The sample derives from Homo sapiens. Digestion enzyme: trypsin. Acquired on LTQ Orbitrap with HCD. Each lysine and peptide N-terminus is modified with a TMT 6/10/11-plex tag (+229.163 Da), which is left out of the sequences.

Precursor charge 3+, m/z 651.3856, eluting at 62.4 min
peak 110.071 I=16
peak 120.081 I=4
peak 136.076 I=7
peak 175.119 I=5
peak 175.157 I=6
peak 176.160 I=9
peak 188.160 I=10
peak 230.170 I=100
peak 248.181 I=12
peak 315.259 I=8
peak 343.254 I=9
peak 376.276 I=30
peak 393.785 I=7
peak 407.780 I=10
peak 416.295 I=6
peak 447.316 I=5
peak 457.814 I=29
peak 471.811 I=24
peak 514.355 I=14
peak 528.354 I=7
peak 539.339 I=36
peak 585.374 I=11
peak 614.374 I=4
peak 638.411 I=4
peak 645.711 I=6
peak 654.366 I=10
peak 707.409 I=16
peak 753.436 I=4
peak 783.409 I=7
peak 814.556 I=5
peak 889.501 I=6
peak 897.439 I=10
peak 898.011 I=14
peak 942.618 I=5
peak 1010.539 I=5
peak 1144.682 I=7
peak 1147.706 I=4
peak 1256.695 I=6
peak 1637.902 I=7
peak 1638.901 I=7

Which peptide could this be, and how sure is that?
LKNQLNEDYK (99%)

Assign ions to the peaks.
Imm-Y 136.076, tag ion 230.170, a1+ 315.259, b1+ 343.254, y1+ 376.276, b3++ 407.780, b4++ 471.811, b5++ 528.354, y2+ 539.339, b6++ 585.374, precursor-NH3+++ 645.711, y3+ 654.366, b8++ 707.409, y4+ 783.409, b3+ 814.556, b4+ 942.618, y6+ 1010.539

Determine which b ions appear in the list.
b1, b3, b4, b5, b6 and b8.

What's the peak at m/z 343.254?
m/z 343.254 represents b1+, namely the first residue (L), charge 1+.